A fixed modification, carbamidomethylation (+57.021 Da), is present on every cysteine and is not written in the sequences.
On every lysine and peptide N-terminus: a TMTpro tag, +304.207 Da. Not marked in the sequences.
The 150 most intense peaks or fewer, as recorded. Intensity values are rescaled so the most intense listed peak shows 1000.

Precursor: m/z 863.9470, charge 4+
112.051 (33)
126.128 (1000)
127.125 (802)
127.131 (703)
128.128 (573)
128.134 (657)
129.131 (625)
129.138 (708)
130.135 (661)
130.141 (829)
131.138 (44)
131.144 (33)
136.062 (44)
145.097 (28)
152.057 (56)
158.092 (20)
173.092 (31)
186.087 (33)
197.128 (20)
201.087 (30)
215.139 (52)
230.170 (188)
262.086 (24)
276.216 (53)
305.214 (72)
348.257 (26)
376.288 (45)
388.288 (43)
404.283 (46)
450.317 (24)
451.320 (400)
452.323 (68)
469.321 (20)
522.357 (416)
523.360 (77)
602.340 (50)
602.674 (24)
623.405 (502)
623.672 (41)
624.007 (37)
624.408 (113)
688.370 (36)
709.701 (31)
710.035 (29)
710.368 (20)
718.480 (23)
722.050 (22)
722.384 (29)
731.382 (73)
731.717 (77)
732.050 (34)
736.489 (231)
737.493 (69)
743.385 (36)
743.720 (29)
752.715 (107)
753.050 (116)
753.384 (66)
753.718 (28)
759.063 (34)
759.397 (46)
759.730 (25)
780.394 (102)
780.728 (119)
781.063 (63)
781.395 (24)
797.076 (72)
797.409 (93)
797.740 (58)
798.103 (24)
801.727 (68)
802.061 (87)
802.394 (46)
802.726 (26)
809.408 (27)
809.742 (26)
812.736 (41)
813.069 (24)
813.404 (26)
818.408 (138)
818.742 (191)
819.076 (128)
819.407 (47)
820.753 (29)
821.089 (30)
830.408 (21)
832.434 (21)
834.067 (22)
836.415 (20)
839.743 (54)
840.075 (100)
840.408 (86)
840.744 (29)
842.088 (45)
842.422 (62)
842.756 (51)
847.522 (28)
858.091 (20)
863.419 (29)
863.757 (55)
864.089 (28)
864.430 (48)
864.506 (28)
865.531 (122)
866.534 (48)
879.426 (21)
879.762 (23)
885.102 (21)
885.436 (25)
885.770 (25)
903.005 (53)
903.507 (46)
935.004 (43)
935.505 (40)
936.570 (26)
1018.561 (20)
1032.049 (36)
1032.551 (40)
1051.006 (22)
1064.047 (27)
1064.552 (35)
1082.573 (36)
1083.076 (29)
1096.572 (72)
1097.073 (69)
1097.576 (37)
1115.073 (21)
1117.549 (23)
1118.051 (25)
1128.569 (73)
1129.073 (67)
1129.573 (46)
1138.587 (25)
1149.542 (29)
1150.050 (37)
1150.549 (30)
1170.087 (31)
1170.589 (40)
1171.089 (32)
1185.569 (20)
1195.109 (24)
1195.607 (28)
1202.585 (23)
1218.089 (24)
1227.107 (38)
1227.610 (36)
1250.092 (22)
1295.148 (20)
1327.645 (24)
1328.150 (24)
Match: VKEM(+15.99)NERLEDEEEM(+15.99)NAELTAK, confident
Mods: oxidation on M4 and oxidation on M14 | Monoisotopic mass: 3451.7632 Da | Precursor mass error: -1.3 ppm
Labelled peaks: 451.320: y1 +K, 522.357: y2 +A, 623.405: y3 +T, 736.489: y4 +L, 936.570: y6 +AE, 404.283: b1 +V, 935.004: b10(2+), 623.672: b10(3+), 1064.047: b12(2+) +EE, 709.701: b12(3+), 1128.569: b13(2+) +E, 752.715: b13(3+), 801.727: b14(3+) +M(+15.99), 839.743: b15(3+) +N, 718.480: y4-18, 847.522: y5-18, 376.288: a1, 145.097: internal-TA-28, 158.092: internal-NA-28, 173.092: internal-TA, 186.087: internal-NA, 197.128: internal-LT-18, 201.087: internal-AE, 215.139: internal-LT, 262.086: internal-M(+15.99)N, 305.214: cleaved tag, 126.128: reporter ion, 127.125: reporter ion, 127.131: reporter ion, 128.128: reporter ion, 128.134: reporter ion, 129.131: reporter ion, 129.138: reporter ion, 130.135: reporter ion, 130.141: reporter ion, 131.138: reporter ion, 131.144: reporter ion, 452.323: y1 13C, 523.360: y2 13C, 624.007: b10(3+) 13C, 624.408: y3 13C, 710.035: b12(3+) 13C, 710.368: b12(3+) 13C2, 737.493: y4 13C, 753.050: b13(3+) 13C, 753.384: b13(3+) 13C2, 753.718: b13(3+) 13C3, 802.061: b14(3+) 13C, 802.394: b14(3+) 13C2, 802.726: b14(3+) 13C3, 840.075: b15(3+) 13C, 840.408: b15(3+) 13C2, 840.744: b15(3+) 13C3, 935.505: b10(2+) 13C, 1064.552: b12(2+) 13C, 1129.073: b13(2+) 13C, 1129.573: b13(2+) 13C2

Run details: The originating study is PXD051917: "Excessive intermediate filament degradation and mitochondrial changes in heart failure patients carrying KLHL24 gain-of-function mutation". This sample is of Homo sapiens origin. The protease used was trypsin. Fragmentation: HCD; instrument: Orbitrap Exploris 480.